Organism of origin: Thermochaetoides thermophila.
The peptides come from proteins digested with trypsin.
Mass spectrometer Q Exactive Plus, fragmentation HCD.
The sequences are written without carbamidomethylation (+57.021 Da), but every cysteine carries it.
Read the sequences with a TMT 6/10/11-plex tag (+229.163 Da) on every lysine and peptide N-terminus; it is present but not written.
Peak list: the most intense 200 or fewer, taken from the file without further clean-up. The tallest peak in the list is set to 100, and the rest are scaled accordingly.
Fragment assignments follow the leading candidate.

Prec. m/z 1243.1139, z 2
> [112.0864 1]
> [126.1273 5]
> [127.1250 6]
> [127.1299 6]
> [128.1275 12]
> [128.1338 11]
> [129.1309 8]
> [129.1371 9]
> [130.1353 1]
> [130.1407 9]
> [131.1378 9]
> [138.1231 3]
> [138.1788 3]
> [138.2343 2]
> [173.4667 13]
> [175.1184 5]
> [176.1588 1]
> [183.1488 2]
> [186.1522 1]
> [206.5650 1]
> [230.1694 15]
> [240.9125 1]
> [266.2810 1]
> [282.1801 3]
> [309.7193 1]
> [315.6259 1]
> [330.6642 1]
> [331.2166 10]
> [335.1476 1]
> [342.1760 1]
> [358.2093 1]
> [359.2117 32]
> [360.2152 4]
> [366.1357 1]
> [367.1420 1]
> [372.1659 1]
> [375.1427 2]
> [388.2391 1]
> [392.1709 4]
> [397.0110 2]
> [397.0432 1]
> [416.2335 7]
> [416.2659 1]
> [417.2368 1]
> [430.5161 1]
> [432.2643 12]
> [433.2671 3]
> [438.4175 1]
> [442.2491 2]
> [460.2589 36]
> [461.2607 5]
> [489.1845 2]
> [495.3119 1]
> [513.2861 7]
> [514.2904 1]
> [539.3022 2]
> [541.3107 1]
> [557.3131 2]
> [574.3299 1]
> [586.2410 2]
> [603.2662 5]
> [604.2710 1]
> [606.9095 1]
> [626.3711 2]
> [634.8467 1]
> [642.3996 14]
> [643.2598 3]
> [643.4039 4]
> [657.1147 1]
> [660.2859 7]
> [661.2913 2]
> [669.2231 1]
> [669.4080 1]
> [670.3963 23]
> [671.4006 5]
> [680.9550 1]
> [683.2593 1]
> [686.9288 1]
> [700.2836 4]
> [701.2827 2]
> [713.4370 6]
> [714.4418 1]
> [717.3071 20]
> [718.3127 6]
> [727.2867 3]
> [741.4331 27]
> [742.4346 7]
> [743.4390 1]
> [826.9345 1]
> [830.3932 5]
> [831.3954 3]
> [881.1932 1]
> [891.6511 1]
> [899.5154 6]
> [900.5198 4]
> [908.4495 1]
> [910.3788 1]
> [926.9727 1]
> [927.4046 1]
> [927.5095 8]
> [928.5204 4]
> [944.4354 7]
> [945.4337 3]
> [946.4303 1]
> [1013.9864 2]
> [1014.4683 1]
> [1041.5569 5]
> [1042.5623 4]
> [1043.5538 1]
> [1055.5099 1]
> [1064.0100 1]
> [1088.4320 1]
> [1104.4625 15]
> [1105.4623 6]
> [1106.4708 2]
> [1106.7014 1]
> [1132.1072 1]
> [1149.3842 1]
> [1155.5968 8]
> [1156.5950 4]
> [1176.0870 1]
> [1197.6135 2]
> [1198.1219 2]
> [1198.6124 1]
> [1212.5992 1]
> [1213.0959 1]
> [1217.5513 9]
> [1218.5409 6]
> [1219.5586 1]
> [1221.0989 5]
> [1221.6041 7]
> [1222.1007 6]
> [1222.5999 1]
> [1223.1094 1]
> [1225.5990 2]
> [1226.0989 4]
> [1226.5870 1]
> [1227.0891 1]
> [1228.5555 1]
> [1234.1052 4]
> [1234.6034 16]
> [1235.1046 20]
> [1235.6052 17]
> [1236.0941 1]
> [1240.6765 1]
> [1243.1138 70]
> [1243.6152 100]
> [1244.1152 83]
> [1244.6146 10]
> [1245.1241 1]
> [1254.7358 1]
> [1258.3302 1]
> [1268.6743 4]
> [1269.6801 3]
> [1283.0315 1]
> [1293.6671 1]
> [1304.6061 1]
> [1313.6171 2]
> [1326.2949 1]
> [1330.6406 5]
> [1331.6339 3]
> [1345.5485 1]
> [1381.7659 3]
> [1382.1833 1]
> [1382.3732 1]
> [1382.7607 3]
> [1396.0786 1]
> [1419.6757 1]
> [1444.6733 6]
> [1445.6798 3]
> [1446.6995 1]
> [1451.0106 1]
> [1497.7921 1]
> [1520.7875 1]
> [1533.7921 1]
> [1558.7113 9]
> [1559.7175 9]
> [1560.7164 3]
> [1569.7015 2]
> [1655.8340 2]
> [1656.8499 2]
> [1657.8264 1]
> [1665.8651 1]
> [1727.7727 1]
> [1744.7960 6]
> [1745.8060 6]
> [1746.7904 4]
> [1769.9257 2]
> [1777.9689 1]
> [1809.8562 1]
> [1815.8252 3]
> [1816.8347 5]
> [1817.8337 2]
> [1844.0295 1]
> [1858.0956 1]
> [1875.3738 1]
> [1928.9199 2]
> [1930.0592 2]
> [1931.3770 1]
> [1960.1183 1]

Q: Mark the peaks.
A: 175.1184 y1; 335.1476 y2; 392.1709 y3; 603.2662 y5; 660.2859 y6; 717.3071 y7; 830.3932 y8; 944.4354 y9; 1104.4625 y10; 1217.5513 y11; 1330.6406 y12; 1444.6733 y13; 1558.7113 y14; 1744.7960 y15; 1815.8252 y16; 1928.9199 y17; 1064.0100 y19(2+); 359.2117 b1; 460.2589 b2; 557.3131 b3; 670.3963 b4; 741.4331 b5; 927.5095 b6; 1041.5569 b7; 1155.5968 b8; 1268.6743 b9; 1381.7659 b10; 1655.8340 b12; 375.1427 y3-NH3; 489.1845 y4-NH3; 586.2410 y5-NH3; 643.2598 y6-NH3; 700.2836 y7-NH3; 927.4046 y9-NH3; 1313.6171 y12-NH3; 1727.7727 y15-NH3; 1055.5099 y19-NH3(2+); 442.2491 b2-H2O; 539.3022 b3-H2O; 331.2166 a1; 432.2643 a2; 642.3996 a4; 713.4370 a5; 899.5154 a6; 1234.1052 precursor-H2O(2+); 1234.6034 precursor-NH3(2+); 1243.1138 precursor(2+); 282.1801 internal-PIA; 342.1760 internal-NNL; 372.1659 internal-AWN; 112.0864 imm R-NH3; 230.1694 tag ion; 126.1273 tag reporter; 127.1250 tag reporter; 127.1299 tag reporter; 128.1275 tag reporter; 128.1338 tag reporter; 129.1309 tag reporter; 129.1371 tag reporter; 130.1353 tag reporter; 130.1407 tag reporter; 131.1378 tag reporter; 360.2152 b1+i; 433.2671 a2+i; 461.2607 b2+i; 604.2710 y5+i; 643.4039 a4+i; 661.2913 y6+i; 671.4006 b4+i; 701.2827 y7-NH3+i; 714.4418 a5+i; 718.3127 y7+i; 742.4346 b5+i; 743.4390 b5+2i; 831.3954 y8+i; 900.5198 a6+i; 928.5204 b6+i; 945.4337 y9+i; 946.4303 y9+2i; 1042.5623 b7+i; 1105.4623 y10+i; 1106.4708 y10+2i; 1156.5950 b8+i; 1235.1046 precursor-NH3(2+)+i; 1235.6052 precursor-NH3(2+)+2i; 1243.6152 precursor(2+)+i; 1244.1152 precursor(2+)+2i; 1244.6146 precursor(2+)+3i; 1269.6801 b9+i; 1331.6339 y12+i; 1382.7607 b10+i; 1445.6798 y13+i; 1559.7175 y14+i; 1560.7164 y14+2i; 1656.8499 b12+i; 1745.8060 y15+i; 1816.8347 y16+i; 1817.8337 y16+2i

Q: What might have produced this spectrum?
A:
#1 ETPIAWNNLLCNIGGPNGCR (99%)

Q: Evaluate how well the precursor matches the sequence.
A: The m/z should be 1243.1175 in theory, so the error is -2.9 ppm.

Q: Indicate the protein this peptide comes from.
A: Glucoamylase (CTHT_0002240, G0RZA2, Chaetomium thermophilum), residues 75 to 94.